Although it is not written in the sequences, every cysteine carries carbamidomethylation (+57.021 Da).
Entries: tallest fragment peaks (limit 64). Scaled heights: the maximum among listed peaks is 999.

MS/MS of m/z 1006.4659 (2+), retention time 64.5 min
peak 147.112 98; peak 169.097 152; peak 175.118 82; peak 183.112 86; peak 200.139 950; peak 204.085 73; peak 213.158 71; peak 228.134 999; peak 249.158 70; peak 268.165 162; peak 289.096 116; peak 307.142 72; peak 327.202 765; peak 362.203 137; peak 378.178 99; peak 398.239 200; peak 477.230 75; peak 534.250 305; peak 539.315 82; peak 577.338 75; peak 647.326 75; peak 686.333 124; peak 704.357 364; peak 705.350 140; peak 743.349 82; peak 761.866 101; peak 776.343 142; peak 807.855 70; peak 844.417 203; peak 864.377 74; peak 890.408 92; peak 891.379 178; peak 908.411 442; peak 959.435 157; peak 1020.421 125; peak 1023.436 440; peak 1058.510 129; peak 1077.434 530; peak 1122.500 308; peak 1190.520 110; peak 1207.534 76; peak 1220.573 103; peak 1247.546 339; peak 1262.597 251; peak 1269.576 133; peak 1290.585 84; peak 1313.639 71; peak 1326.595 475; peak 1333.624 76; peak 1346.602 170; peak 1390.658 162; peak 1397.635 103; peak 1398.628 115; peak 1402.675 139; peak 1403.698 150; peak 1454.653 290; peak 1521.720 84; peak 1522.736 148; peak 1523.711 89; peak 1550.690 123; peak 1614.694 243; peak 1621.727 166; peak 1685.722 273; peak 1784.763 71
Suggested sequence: NIVACGAGFVDGM[Oxidation]GLGDNTK (confident, 99%)
Error: +1.7 ppm
Share of listed intensity explained: 70%
Organism: Nasonia vitripennis
Neutral mass: 2010.917 Da
Order taken from the database: N1-I2, G12-M13, N18-T19
Labelled peaks:
147.112  y1
200.139  a2
213.158  internal IV
228.134  b2
289.096  internal ACG
327.202  b3
362.203  y3
398.239  b4
477.230  y4
534.250  y5
647.326  y6
686.333  b7
704.357  y7
743.349  b8
807.855  y16^2
844.417  y9-CH4SO
890.408  b9
891.379  y9-NH3
908.411  y9
959.435  y10-CH4SO
1023.436  y10
1058.510  y11-CH4SO
1122.500  y11
1262.597  y13-CH4SO
1269.576  y12
1326.595  y13
1390.658  y15-CH4SO
1397.635  y14
1398.628  y14 M+1
1454.653  y15
1550.690  y16-CH4SO
1614.694  y16
1621.727  y17-CH4SO
1685.722  y17

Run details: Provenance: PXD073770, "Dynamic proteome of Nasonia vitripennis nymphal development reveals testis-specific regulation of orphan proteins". Material from Nasonia vitripennis was analysed. Enzymatic digestion was performed using trypsin. These spectra were measured on Q Exactive HF.